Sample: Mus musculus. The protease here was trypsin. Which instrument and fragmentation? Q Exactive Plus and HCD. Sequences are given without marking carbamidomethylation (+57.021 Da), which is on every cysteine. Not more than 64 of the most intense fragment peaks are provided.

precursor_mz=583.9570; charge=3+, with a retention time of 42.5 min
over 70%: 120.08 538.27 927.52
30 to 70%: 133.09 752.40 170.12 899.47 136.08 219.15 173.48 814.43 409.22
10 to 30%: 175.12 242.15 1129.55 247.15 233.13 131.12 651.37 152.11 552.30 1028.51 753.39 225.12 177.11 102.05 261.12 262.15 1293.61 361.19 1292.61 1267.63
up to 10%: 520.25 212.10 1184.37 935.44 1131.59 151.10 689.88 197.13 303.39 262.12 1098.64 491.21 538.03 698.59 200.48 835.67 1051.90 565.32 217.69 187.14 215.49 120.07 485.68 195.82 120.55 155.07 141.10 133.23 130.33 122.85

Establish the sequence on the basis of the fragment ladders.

The 3+ precursor at m/z 583.9570 corresponds to a neutral mass of 1748.849 Da.

y series, read from the C-terminus, beginning at water plus a proton (19.018):
y1 175.12: +156.10 = R
y2 262.15: +87.03 = S
y3 409.22: +147.07 = F
y4 538.27: +129.05 = E
y(n) 752.40: +214.13 = maybe L/I + T; order not shown
y(n) 899.47: +147.07 = F
y(n) 1028.51: +129.04 = E
y(n) 1129.55: +101.04 = T
y(n) 1292.61: +163.06 = Y
From: last y ion; to: whole peptide (MH+); difference: 457.25 = a gap, not read here

Start at 1.007 (a proton) and follow the b series from the N-terminus:
b2 247.15: +246.14 = maybe F + V; order not shown
b3 361.19: +114.04 = N

b 361.19 plus y 1292.61 differs from the neutral mass plus two protons by 97.06 = P

These steps get as far as <gap 246.14>NPYTEF<gap 214.13>EFSR, leaving the gaps open.

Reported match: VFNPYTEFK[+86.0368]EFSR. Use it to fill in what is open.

The gap of 246.14 is VF, calculated 246.137.
The gap of 214.13 is K[+86.0368], calculated 214.132.
Its calculated mass is 1748.841 Da, and the precursor gives 1748.849.

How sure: good
Fragment ions: {"102.05": "immonium E", "120.08": "immonium F", "136.08": "immonium Y", "175.12": "y1", "212.10": "internal NP", "219.15": "a2", "247.15": "b2", "261.12": "y4-NH3²⁺", "262.12": "internal FN", "262.15": "y2", "361.19": "b3", "409.22": "y3", "491.21": "internal PYTE", "520.25": "y4-H2O", "538.27": "y4", "752.40": "y5", "899.47": "y6", "1028.51": "y7", "1129.55": "y8", "1292.61": "y9", "1293.61": "y9 isotope"}